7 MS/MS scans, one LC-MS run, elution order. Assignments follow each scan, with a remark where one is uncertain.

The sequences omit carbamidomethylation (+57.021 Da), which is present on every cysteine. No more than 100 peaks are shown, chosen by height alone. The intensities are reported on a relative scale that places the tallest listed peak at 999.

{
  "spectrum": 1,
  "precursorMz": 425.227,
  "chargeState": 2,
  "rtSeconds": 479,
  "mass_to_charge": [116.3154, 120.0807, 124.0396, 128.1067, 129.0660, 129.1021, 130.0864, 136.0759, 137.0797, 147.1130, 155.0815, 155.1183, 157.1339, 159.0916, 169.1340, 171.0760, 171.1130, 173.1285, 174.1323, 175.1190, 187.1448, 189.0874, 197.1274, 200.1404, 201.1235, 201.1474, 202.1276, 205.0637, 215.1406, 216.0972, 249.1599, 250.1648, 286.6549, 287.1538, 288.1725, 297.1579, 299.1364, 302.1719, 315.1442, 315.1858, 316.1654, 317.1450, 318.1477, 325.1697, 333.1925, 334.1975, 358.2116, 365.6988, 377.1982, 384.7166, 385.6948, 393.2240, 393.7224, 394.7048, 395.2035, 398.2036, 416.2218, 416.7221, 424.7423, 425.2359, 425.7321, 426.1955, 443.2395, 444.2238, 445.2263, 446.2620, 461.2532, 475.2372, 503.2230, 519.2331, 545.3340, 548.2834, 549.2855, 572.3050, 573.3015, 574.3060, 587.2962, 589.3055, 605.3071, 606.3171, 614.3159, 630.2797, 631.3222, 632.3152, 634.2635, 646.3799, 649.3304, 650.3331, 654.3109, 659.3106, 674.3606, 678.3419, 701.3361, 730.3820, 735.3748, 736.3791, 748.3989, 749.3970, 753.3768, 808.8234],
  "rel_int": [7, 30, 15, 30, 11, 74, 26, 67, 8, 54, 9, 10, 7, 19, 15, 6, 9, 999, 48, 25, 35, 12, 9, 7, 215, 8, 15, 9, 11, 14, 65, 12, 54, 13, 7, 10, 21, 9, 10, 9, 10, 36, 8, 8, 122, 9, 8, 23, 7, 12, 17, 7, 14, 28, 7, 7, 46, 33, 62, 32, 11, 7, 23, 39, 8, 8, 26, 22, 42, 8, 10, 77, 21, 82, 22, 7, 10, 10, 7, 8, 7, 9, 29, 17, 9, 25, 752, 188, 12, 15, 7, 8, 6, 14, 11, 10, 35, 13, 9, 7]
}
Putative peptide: TVTSQWK
Probability correct: 95%
Interpreted peaks:
129.1021  y1-H2O
130.0864  y1-NH3
147.1130  y1
159.0916  imm. W
171.0760  int. TS-H2O
173.1285  a2
174.1323  a2 13C
189.0874  int. TS
201.1235  b2
202.1276  b2 13C
216.0972  int. SQ
299.1364  int. TSQ-H2O
302.1719  b3
315.1442  int. QW
316.1654  y2-NH3
317.1450  int. TSQ
318.1477  int. TSQ 13C
325.1697  y5(2+)
333.1925  y2
334.1975  y2 13C
365.6988  y6-H2O(2+)
416.2218  precursor-H2O(2+)
416.7221  precursor-H2O(2+) 13C
443.2395  y3-H2O
444.2238  y3-NH3
445.2263  y3-NH3 13C
461.2532  y3
503.2230  int. TSQW
548.2834  y4
549.2855  y4 13C
631.3222  y5-H2O
649.3304  y5
650.3331  y5 13C
730.3820  y6-H2O
748.3989  y6
749.3970  y6 13C

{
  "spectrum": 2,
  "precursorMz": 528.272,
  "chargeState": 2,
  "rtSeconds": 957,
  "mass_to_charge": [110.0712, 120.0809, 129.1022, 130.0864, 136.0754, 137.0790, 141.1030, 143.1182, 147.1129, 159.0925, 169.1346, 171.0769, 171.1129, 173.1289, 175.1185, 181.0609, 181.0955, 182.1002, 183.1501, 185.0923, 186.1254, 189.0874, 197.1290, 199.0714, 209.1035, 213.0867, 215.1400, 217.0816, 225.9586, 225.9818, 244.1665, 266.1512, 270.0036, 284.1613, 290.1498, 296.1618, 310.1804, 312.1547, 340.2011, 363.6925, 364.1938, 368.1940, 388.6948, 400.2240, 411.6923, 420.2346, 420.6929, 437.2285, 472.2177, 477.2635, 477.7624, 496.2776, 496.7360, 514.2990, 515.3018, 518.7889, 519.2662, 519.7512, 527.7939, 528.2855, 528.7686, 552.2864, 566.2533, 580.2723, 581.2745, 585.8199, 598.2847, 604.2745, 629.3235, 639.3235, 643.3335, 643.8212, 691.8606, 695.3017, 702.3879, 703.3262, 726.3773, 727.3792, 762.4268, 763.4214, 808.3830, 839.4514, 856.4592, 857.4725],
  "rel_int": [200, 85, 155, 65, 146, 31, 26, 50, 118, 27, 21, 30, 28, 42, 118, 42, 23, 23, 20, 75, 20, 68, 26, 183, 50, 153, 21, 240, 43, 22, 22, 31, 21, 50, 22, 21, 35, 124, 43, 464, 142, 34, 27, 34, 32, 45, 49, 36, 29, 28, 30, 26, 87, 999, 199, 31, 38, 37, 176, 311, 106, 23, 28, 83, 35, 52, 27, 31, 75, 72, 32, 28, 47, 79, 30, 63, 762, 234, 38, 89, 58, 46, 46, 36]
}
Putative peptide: ESIPDPGNVK
Probability correct: 95%
Interpreted peaks:
129.1022  y1-H2O
130.0864  y1-NH3
147.1129  y1
185.0923  int. PD-CO
189.0874  a2
199.0714  b2-H2O
213.0867  int. PD
217.0816  b2
312.1547  b3-H2O
363.6925  y7(2+)
364.1938  y7(2+) 13C
368.1940  int. PGNV
420.2346  y8(2+)
514.2990  y5
515.3018  y5 13C
519.2662  precursor-H2O(2+)
580.2723  int. PDPGNV
581.2745  int. PDPGNV 13C
629.3235  y6
726.3773  y7
727.3792  y7 13C

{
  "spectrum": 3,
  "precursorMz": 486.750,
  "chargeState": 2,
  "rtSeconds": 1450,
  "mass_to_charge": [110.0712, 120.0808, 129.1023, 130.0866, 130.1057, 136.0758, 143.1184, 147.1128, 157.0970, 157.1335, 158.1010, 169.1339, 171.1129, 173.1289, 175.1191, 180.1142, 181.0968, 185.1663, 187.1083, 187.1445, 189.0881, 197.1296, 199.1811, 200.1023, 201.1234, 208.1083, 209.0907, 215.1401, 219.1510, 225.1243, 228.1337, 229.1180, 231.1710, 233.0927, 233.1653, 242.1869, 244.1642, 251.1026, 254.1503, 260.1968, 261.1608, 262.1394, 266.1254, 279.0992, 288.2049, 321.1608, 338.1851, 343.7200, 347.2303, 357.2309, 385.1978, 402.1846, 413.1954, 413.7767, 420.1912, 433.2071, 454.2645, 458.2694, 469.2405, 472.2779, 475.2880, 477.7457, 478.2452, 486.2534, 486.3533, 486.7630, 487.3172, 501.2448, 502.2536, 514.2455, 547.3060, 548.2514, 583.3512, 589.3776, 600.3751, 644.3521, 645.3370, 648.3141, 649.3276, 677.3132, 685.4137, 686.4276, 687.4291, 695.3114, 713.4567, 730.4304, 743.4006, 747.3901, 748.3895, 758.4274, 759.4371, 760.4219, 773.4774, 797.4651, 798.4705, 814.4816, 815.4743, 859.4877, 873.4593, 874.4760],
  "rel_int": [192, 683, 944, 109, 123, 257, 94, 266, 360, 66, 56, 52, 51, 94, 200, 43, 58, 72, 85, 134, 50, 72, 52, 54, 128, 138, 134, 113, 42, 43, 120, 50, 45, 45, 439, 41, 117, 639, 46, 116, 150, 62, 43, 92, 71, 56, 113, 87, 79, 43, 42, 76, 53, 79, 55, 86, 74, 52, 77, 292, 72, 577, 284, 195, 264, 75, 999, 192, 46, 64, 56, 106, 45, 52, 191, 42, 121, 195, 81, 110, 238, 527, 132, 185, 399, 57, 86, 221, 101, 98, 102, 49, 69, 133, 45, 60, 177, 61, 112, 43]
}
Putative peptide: QPVFYYR
Probability correct: 80%
Interpreted peaks:
120.0808  imm. F
136.0758  imm. Y
175.1191  y1
208.1083  b2-H2O
209.0907  b2-NH3
321.1608  y2-NH3
338.1851  y2
477.7457  precursor-H2O(2+)
478.2452  precursor-H2O(2+) 13C
501.2448  y3
648.3141  y4
747.3901  y5
748.3895  y5 13C

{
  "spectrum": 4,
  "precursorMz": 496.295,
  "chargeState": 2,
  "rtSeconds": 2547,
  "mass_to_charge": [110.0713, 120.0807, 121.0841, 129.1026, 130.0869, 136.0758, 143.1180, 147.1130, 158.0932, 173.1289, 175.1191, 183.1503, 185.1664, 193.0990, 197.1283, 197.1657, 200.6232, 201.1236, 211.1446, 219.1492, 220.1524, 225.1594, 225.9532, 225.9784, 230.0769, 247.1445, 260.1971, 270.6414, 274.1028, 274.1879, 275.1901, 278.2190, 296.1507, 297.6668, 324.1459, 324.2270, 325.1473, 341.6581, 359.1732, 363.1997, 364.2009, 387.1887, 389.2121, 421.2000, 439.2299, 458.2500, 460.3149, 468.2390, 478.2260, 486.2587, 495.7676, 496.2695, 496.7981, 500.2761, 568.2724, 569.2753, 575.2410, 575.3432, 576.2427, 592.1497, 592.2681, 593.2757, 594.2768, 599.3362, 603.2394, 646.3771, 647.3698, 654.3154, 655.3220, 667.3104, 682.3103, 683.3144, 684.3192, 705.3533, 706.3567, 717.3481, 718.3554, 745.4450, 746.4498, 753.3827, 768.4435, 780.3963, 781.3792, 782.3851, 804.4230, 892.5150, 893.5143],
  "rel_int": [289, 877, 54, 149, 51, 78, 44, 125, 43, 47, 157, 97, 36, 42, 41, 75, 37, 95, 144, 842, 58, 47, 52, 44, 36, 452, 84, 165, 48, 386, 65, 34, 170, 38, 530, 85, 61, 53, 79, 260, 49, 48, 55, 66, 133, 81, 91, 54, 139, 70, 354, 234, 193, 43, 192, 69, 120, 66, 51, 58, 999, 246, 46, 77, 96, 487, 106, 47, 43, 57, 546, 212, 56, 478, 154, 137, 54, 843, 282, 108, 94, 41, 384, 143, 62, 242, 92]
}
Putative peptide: VFVADSLIK
Probability correct: 98%
Interpreted peaks:
120.0807  imm. F
121.0841  imm. F 13C
129.1026  y1-H2O
130.0869  y1-NH3
147.1130  y1
219.1492  a2
220.1524  a2 13C
247.1445  b2
260.1971  y2
274.1028  int. ADS
387.1887  int. ADSL
460.3149  y4
575.3432  y5
646.3771  y6
745.4450  y7
746.4498  y7 13C
892.5150  y8
893.5143  y8 13C

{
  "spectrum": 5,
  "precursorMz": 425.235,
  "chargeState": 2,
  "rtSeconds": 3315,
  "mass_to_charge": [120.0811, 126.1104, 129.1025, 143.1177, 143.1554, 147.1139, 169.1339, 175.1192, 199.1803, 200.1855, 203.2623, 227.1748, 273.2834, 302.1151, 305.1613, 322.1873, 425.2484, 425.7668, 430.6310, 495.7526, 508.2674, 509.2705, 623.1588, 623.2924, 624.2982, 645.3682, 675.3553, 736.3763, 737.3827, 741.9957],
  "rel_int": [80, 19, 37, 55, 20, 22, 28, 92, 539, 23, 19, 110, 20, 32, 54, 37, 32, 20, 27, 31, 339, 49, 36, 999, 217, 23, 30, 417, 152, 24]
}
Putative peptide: unassigned

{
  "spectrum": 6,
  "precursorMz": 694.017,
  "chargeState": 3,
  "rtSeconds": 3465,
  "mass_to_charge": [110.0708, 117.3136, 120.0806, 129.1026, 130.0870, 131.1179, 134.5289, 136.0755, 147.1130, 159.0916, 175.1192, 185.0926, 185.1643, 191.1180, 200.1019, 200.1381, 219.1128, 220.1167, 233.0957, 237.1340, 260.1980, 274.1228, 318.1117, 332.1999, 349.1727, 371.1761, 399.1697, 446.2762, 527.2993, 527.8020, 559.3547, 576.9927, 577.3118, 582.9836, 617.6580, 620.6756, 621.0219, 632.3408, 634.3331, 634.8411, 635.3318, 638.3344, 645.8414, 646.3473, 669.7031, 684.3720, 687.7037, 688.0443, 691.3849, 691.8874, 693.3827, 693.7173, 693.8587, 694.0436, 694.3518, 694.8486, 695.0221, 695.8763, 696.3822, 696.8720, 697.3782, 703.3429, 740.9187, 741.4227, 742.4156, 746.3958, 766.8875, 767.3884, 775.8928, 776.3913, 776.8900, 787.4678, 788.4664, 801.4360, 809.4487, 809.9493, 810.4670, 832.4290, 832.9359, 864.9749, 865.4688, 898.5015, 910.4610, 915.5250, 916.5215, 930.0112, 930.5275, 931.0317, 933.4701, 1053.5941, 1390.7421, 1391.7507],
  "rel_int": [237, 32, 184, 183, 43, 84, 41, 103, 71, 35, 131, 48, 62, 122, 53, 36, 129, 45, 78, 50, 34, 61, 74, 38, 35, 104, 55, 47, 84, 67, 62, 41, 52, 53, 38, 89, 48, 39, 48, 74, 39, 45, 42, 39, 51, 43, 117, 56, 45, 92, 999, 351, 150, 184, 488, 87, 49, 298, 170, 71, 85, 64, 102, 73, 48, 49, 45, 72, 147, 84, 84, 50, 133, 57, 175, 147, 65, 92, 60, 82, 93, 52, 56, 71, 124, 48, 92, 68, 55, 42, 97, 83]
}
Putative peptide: EMGVLCPTGCELKTMLLK
Probability correct: 90%
Interpreted peaks:
129.1026  y1-H2O
130.0870  y1-NH3
147.1130  y1
233.0957  a2
260.1980  y2
318.1117  b3
371.1761  int. LCP
399.1697  b4-H2O
695.8763  y12(2+)
766.8875  y13-H2O(2+)
767.3884  y13-H2O(2+) 13C
775.8928  y13(2+)
776.3913  y13(2+) 13C
776.8900  y13(2+) 13C2
832.4290  y14(2+)
832.9359  y14(2+) 13C
1390.7421  y12
1391.7507  y12 13C
Probable co-eluting peptide: AFLQHVLSQHQDLLSAIR [z=3] - y1 175.1192, b2 219.1128, b3 332.1999, y5 559.3547, b6 696.3822, y7 787.4678, y8 915.5250

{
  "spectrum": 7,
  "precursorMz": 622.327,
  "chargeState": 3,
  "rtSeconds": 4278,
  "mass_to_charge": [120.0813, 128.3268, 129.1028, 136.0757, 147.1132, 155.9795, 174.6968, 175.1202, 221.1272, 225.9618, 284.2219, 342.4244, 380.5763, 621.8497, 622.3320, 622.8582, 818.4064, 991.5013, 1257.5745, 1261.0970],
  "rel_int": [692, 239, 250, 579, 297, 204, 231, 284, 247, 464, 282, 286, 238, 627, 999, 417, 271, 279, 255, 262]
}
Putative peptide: no reliable match

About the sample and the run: The material is from Scophthalmus maximus. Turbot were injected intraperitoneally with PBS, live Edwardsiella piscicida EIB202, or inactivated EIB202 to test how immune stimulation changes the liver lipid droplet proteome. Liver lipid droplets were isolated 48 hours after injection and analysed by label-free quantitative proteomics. Liver homogenised in sucrose buffer, lipid droplets purified by ultracentrifugation and washing, proteins extracted; 4D label-free LC-MS/MS on Q Exactive HF. Conditions of this sample: material: liver lipid droplets; time: 48 hours post-injection; treatment: PBS injection (control). Enzyme used for proteolysis: trypsin. The fragmentation method was HCD, and the measurements were made on Q Exactive HF.